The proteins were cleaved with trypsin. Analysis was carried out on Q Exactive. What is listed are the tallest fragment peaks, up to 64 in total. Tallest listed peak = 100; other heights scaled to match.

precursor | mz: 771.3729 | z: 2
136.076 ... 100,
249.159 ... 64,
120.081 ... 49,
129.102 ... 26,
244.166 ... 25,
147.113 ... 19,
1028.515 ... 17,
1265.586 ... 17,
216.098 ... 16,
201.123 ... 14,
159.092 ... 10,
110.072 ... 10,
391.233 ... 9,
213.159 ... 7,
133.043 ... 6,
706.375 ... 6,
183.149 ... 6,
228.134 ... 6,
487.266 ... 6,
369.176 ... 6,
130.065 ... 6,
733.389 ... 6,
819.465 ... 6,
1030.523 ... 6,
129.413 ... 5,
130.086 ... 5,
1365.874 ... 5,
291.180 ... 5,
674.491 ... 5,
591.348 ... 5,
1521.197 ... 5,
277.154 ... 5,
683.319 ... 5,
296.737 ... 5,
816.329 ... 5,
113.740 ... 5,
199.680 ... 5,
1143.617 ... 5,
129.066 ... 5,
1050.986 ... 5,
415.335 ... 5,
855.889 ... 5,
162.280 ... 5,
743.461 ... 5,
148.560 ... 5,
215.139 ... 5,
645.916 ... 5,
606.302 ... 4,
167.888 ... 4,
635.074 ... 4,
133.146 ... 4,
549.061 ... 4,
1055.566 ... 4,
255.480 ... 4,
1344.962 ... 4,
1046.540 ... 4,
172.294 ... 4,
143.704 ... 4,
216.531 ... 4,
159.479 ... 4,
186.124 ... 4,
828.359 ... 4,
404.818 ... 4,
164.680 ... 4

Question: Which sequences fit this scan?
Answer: {"YLSDDELDSLFPK": "99%"}

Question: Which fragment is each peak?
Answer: 147.113 -> y1, 244.166 -> y2, 391.233 -> y3, 591.348 -> y5, 706.375 -> y6, 819.465 -> y7, 1265.586 -> y11, 277.154 -> b2, 129.102 -> y1-H2O, 130.086 -> y1-NH3, 249.159 -> a2, 201.123 -> internal LS, 120.081 -> imm F, 136.076 -> imm Y

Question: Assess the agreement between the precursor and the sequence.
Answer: Error +1.0 ppm vs. calculated m/z 771.3721.

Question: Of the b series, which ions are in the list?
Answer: b2.

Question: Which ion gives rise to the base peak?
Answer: That's imm Y at m/z 136.076, in other words the immonium ion of tyrosine.

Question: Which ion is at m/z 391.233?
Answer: That peak, m/z 391.233, is y3: the last 3 residues (FPK), charge 1+.